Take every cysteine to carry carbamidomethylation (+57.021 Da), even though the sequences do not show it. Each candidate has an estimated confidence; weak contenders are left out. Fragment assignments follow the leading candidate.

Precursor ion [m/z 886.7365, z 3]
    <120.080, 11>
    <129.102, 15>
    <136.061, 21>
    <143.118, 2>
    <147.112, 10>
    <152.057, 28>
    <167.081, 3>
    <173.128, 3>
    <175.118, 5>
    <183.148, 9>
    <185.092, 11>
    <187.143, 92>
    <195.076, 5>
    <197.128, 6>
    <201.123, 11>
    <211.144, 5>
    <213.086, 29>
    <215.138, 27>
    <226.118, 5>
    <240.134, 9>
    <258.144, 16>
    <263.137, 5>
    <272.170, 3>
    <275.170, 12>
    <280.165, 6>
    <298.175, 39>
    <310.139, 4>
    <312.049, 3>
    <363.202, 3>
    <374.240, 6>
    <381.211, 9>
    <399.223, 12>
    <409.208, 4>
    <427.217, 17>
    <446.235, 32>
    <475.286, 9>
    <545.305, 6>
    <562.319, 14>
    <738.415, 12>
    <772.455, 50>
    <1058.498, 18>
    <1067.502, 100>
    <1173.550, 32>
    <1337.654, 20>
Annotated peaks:
120.080 → imm(F)
129.102 → y1-H2O
147.112 → y1
167.081 → internal PS-H2O
173.128 → internal IS-CO
183.148 → internal PI-CO
185.092 → internal PS
187.143 → a2
197.128 → b2-H2O
201.123 → internal IS
211.144 → internal PI
215.138 → b2
258.144 → y2-NH3
275.170 → y2
298.175 → b3-H3PO4
374.240 → y3
399.223 → internal TPIS
427.217 → b4-H3PO4
475.286 → y4
562.319 → y5
772.455 → y7
1058.498 → y19-H2O++
1067.502 → y19++
1173.550 → y21-H3PO4++
1337.654 → y12
Candidate peptides: {"TLT(+79.97)EPSVDFNHSDDFTPISTVQK": "55%", "TLTEPS(+79.97)VDFNHSDDFTPISTVQK": "20%", "TLTEPSVDFNHSDDFT(+79.97)PISTVQK": "5%", "other": "20%"}
Organism: Homo sapiens

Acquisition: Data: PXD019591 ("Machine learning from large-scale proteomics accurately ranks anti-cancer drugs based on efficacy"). The sample material stems from Homo sapiens. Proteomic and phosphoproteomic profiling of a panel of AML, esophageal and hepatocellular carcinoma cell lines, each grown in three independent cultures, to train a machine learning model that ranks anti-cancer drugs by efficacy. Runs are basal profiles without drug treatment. Recorded for this sample: material: cancer cell line. Digestion protease: trypsin. Data were collected on Q Exactive Plus.